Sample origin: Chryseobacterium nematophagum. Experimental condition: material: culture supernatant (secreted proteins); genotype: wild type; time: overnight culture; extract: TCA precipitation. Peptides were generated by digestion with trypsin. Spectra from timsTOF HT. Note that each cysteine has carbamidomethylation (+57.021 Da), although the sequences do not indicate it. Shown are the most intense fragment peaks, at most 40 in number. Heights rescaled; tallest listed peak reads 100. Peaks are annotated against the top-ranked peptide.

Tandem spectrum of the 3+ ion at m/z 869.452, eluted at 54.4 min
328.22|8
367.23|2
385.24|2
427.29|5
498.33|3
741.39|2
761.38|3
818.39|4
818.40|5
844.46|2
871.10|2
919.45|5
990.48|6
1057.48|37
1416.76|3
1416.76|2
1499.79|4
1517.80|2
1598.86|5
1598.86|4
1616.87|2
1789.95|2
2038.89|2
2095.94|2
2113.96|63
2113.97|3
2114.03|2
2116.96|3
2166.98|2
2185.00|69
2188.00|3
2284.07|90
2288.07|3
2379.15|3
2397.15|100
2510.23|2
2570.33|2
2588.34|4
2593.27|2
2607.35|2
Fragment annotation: y7 = 761.38, y8 +G = 818.40, y9 +T = 919.45, y10 +A = 990.48, b12 = 1416.76, b13 +T = 1517.80, b14 +V = 1616.87, b15 2+ +A = 844.46, b13-H2O = 1499.79, b14-H2O = 1598.86
Proposed sequence: LRLSNLDLQDFTTVATGGATLDER
How sure: strong, 90%
Modified residues: none
Elemental formula: C111H184N32O40
Theoretical neutral mass: 2605.3348 Da
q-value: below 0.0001
Observed mass: 2605.334 Da
Residues the ladder does not order: L1-T12, G18-R24